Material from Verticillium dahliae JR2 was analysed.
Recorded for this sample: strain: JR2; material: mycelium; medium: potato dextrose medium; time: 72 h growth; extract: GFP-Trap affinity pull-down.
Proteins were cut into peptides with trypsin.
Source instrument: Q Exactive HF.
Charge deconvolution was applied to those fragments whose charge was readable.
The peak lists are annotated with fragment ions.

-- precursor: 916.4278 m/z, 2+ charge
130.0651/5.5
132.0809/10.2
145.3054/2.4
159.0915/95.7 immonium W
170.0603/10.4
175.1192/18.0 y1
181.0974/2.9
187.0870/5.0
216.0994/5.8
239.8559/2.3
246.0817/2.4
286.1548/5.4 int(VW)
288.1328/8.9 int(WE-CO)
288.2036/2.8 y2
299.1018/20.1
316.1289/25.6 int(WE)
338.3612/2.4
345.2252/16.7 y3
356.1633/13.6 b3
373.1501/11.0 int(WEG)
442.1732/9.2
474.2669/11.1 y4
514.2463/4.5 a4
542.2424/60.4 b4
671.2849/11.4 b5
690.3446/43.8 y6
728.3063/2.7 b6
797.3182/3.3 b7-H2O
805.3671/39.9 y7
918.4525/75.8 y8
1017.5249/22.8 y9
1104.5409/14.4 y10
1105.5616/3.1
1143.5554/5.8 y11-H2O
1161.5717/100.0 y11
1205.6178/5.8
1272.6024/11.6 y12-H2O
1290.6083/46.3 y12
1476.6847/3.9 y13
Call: C(pyrocam)LVWEGSVLDSEEGIR, likely, 70%
Precursor neutral mass: 1830.841 Da